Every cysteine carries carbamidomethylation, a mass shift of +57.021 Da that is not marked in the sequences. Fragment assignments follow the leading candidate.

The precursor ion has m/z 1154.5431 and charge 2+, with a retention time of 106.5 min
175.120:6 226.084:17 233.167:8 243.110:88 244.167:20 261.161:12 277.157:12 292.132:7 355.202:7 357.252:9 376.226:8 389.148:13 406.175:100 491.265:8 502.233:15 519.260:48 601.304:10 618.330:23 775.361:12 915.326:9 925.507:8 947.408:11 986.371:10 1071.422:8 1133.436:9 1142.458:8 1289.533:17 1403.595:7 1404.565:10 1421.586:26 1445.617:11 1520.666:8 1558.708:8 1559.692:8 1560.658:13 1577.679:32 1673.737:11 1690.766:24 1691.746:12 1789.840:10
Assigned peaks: 947.408 -> y9, 1421.586 -> y13, 1520.666 -> y14 +V, 1577.679 -> y15 +G, 1690.766 -> y16 +L, 1789.840 -> y17 +V, 243.110 -> b2 +NQ, 406.175 -> b3 +Y, 519.260 -> b4 +L, 618.330 -> b5 +V, 1403.595 -> y13-H2O, 1404.565 -> y13-NH3, 1559.692 -> y15-H2O, 1560.658 -> y15-NH3, 1673.737 -> y16-NH3, 226.084 -> b2-NH3, 389.148 -> b3-NH3, 502.233 -> b4-NH3, 601.304 -> b5-NH3, 491.265 -> a4, 277.157 -> int. YL, 292.132 -> int. QY, 376.226 -> int. YLV
Ranking:
1) NQYLVLGVGTNW[Oxidation]NGDHMAFGV: 75%
2) NQYLVLGVGTNWNGDHM[Oxidation]AFGV: 10%
Too few site-determining ions to place the modification firmly.

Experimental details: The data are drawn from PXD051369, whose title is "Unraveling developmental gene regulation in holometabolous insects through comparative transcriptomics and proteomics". The biological source of the sample is Bombyx mori. Sample details: material: whole animal; time: egg, freshly laid (white); stage: egg. For digestion, trypsin was used. The instrument was Orbitrap Exploris 480, and the fragmentation method was HCD.